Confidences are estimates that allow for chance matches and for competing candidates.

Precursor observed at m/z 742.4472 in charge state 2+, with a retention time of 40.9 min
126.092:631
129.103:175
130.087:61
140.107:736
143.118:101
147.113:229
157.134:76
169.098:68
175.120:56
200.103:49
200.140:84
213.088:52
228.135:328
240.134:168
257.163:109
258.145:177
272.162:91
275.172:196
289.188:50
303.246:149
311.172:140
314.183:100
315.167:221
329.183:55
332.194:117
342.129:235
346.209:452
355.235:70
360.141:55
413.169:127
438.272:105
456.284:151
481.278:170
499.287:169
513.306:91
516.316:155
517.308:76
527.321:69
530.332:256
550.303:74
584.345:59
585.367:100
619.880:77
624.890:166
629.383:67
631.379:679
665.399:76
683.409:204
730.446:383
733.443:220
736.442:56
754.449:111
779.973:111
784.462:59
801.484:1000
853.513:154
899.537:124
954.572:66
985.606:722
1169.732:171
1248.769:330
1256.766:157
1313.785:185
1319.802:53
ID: LTQGVAITLGK[Propionyl]AQK (30%); LTQGAVITLGK[Propionyl]AQK (5%); another sequence or form (65%)
Assigned peaks, taking the likeliest candidate:
801.484,y7
985.606,y9
346.209,y3
228.135,GVA internal
530.332,y4
147.113,y1
733.443,parent-H2O 2+
683.409,b7
275.172,y2
258.145,y2-NH3
129.103,y1-H2O
481.278,b5-H2O
499.287,b5
456.284,TLGK[Propionyl] internal
257.163,y2-H2O
513.306,y4-NH3
272.162,TLG internal
665.399,b7-H2O
355.235,LGK[Propionyl] internal
954.572,b10
130.087,y1-NH3
784.462,b8
329.183,y3-NH3

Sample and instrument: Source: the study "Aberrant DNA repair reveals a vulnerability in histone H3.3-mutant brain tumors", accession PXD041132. In terms of species, the sample is from Homo sapiens. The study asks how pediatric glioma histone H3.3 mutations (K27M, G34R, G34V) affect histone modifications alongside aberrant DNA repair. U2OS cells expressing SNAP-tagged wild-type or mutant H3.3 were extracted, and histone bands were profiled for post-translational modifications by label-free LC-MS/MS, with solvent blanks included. Recorded for this sample: strain: U2OS; material: cells (histone gel bands from total extract). Protein digestion was performed with trypsin. Mass spectrometer: Q Exactive HF. Fragmentation method: HCD.